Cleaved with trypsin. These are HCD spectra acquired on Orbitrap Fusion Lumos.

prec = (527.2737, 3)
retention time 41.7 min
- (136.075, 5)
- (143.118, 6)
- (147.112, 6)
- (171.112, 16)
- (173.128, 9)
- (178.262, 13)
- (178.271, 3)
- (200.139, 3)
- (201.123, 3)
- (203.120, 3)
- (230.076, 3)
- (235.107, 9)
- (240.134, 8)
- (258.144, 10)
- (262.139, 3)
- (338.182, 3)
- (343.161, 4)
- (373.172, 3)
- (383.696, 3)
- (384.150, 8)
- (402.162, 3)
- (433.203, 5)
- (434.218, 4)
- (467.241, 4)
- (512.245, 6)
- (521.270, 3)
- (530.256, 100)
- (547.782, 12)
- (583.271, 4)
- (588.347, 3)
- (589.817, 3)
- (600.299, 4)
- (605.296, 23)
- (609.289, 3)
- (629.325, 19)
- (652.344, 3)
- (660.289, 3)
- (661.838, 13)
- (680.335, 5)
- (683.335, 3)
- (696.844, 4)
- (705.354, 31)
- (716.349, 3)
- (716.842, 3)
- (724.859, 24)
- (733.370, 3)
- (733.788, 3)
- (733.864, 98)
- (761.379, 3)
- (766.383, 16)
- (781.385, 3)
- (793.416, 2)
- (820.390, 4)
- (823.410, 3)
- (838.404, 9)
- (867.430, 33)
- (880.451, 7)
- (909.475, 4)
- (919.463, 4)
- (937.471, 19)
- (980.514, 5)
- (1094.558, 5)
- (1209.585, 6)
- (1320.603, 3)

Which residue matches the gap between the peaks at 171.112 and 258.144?
Subtraction gives 87.032, which matches the residue mass of serine (S) (87.032).

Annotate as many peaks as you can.
147.112 = y1, 262.139 = y2, 433.203 = y5, 530.256 = y6, 629.325 = y7, 766.383 = y8, 383.696 = y8^2, 867.430 = y9, 434.218 = y9^2, 980.514 = y10, 1094.558 = y11, 547.782 = y11^2, 1209.585 = y12, 605.296 = y12^2, 661.838 = y13^2, 705.354 = y14^2, 733.864 = y15^2, 171.112 = b2, 258.144 = b3, 600.299 = b6, 696.844 = y14-NH3^2, 724.859 = y15-H2O^2, 240.134 = b3-H2O, 583.271 = b6-NH3, 467.241 = b9-H2O^2, 143.118 = a2, 521.270 = precursor-H2O^3, 173.128 = internal SL-CO, 201.123 = internal SL, 230.076 = internal DN, 338.182 = internal THV, 343.161 = internal LDN, 373.172 = internal GSLD, 384.150 = internal PGGGN(deam)

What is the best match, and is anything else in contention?
IGSLDNITHVPGGGN(deam)K, probability 0.98